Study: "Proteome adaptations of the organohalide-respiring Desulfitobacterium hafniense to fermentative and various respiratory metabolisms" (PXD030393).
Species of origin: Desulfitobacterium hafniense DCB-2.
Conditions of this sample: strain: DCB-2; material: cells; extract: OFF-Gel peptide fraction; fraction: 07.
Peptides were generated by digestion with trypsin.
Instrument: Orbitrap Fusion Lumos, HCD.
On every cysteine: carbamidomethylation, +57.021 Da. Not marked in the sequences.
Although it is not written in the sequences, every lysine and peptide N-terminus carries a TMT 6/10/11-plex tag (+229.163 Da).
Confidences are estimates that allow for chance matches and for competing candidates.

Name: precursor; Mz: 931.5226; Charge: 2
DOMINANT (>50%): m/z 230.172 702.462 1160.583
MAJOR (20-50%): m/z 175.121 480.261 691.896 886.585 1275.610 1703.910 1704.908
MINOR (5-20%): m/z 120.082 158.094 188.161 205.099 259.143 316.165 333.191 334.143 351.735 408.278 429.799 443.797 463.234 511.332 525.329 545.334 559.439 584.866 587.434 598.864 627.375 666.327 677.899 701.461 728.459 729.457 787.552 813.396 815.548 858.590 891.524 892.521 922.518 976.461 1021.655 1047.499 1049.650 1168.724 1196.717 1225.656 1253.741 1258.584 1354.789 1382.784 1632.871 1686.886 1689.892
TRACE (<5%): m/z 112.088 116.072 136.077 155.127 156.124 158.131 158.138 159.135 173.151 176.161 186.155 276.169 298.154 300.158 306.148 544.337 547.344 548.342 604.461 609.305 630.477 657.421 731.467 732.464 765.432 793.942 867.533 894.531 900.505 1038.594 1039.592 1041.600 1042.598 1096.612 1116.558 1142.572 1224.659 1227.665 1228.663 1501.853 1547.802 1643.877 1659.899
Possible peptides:
1. KDLAYFGEFGTR - 99%
PTMs: only the fixed ones
Monoisotopic mass: 1861.0140 Da
Precursor mass error: +8.9 ppm
Cleavages seen: 11 of 11
Precursor neutral mass: 1861.031 Da
Order not shown by the fragments: none
Peak annotations: 175.121: y(1) +R | 276.169: y(2) +T | 333.191: y(3) +G | 480.261: y(4) +F | 609.305: y(5) +E | 666.327: y(6) +G | 813.396: y(7) +F | 976.461: y(8) +Y | 1047.499: y(9) +A | 1160.583: y(10) +L | 1275.610: y(11) +D | 587.434: b(1) +K | 702.462: b(2) +D | 815.548: b(3) +L | 886.585: b(4) +A | 1049.650: b(5) +Y | 1196.717: b(6) +F | 598.864: b(6)^2 | 1253.741: b(7) +G | 627.375: b(7)^2 | 1382.784: b(8) +E | 691.896: b(8)^2 | 765.432: b(9)^2 +F | 793.942: b(10)^2 +G | 158.094: y(1)-17 | 259.143: y(2)-17 | 316.165: y(3)-17 | 463.234: y(4)-17 | 1142.572: y(10)-18 | 1258.584: y(11)-17 | 559.439: a(1) | 787.552: a(3) | 858.590: a(4) | 1021.655: a(5) | 1168.724: a(6) | 1354.789: a(8) | 922.518: p-18^2 | 205.099: int. FG | 300.158: int. DLA | 306.148: int. FGT | 334.143: int. FGE | 112.088: imm. R-17 | 120.082: imm. F | 136.077: imm. Y | 230.172: tag ion